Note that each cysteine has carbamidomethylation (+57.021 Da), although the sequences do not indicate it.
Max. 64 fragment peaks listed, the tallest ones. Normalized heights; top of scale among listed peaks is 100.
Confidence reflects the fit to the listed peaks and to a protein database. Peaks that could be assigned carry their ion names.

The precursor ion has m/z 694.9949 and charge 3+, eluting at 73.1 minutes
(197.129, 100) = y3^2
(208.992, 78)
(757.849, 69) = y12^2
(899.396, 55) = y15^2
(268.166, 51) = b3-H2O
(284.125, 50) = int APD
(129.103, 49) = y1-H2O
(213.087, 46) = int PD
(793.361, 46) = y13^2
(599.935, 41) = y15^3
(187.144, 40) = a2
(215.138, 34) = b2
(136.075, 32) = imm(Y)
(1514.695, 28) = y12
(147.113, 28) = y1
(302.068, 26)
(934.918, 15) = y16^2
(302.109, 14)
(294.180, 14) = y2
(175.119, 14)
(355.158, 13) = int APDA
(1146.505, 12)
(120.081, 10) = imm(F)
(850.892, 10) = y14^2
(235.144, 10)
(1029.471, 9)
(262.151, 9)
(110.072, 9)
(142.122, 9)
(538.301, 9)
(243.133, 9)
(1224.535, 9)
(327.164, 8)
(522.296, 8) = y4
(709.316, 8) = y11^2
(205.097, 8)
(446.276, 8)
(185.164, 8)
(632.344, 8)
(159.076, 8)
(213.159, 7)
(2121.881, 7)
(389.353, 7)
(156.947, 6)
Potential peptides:
* ITAPDAPYDDDQMKEVFK, secure, 99%
Modifications: none | Chemical formula: C92H139N21O32S | Monoisotopic mass: 2081.9616 Da | Precursor error: +0.6 ppm | Cleavages seen: 10 of 17 | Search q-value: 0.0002 | Order not shown by the fragments: I1-T2, Y8-K14

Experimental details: The sample is from Arabidopsis thaliana. The sample: strain: Columbia-0; genotype: wild type. Protease: trypsin. Which instrument and fragmentation? Q Exactive HF and HCD.